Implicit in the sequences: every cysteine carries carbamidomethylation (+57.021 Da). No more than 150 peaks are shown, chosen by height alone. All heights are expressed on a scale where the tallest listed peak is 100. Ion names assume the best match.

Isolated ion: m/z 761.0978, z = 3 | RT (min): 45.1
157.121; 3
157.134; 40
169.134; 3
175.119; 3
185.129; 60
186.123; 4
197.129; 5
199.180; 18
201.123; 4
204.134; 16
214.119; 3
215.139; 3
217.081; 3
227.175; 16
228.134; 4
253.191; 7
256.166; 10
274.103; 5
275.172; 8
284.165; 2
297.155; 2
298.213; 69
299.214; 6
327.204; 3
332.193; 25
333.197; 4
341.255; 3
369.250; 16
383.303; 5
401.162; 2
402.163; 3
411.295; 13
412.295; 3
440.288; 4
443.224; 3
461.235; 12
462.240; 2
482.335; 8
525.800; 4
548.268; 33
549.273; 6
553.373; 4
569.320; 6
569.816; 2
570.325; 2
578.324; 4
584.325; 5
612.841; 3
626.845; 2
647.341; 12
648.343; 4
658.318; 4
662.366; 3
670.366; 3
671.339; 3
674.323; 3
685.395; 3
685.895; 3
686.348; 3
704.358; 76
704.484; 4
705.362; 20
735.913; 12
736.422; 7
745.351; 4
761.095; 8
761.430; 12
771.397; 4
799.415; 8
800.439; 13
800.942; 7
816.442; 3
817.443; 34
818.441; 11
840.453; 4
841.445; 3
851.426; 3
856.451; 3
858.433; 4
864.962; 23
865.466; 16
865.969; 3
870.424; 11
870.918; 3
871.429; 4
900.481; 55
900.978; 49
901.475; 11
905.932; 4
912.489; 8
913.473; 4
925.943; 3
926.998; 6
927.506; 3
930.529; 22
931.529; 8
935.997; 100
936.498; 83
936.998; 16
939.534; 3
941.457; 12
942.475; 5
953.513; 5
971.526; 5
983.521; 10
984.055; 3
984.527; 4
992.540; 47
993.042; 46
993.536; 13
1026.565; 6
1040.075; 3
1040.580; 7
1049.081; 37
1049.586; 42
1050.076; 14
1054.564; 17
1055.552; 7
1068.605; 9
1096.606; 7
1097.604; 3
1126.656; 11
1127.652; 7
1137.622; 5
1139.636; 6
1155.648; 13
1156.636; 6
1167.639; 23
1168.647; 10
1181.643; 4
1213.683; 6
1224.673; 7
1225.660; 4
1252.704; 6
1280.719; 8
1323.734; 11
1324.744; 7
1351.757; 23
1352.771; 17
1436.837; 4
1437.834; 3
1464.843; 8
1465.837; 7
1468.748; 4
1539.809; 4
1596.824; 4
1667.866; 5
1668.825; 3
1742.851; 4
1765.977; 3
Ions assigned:
204.13  y2
275.17  y3
332.19  y4
461.24  y5
548.27  y6
647.34  y7
704.36  y8
817.44  y9
930.53  y10
1126.66  y12
1213.68  y13
685.40  y14++
735.91  y15++
800.44  y16++
864.96  y17++
900.48  y18++
936.00  y19++
992.54  y20++
1049.08  y21++
185.13  b2
298.21  b3
411.30  b4
482.34  b5
553.37  b6
1068.61  b10
1155.65  b11
578.32  b11++
1252.70  b12
626.85  b12++
1351.76  b13
1464.84  b14
186.12  y2-H2O
443.22  y5-H2O
686.35  y8-H2O
856.45  y17-NH3++
927.00  y19-H2O++
1040.08  y21-H2O++
1040.58  y21-NH3++
525.80  b10-H2O++
1137.62  b11-H2O
569.32  b11-H2O++
157.13  a2
383.30  a4
761.10  precursor+++
169.13  int PV-CO
197.13  int PV
199.18  int IL-CO
217.08  int SE
227.18  int IL
256.17  int LAA
274.10  int SEG
369.25  int LLAA
299.21  b3 isotope
333.20  y4 isotope
412.30  b4 isotope
462.24  y5 isotope
549.27  y6 isotope
648.34  y7 isotope
685.90  y14++ isotope
705.36  y8 isotope
736.42  y15++ isotope
761.43  precursor+++ isotope
800.94  y16++ isotope
818.44  y9 isotope
865.47  y17++ isotope
865.97  y17++ 2nd isotope
900.98  y18++ isotope
901.48  y18++ 2nd isotope
927.51  y19-H2O++ isotope
931.53  y10 isotope
936.50  y19++ isotope
937.00  y19++ 2nd isotope
993.04  y20++ isotope
993.54  y20++ 2nd isotope
1049.59  y21++ isotope
1127.65  y12 isotope
1352.77  b13 isotope
1465.84  b14 isotope
Peptide call: AILLAAEETRSPVILGVSEGAGK
Match probability: 99%
Monoisotopic mass: 2280.2689 Da
Precursor mass error: +1.2 ppm
Backbone bonds with an ion: 20 of 22
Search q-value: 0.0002
Source protein: Fructose-1,6-bisphosphate aldolase, class II (fba, B0MEJ1)
Species: Anaerostipes caccae
Observed mass: 2280.272 Da
Stretches of unproven order: A1-I2, G22-K23

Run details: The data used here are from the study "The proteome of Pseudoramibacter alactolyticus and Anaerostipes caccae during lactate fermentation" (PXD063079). Species listed for the study: Anaerostipes caccae and Pseudoramibacter alactolyticus. Experimental condition: material: cells; time: mid-exponential phase. Proteolysis: trypsin. The mass spectrometer used was Q Exactive, with HCD as the fragmentation method.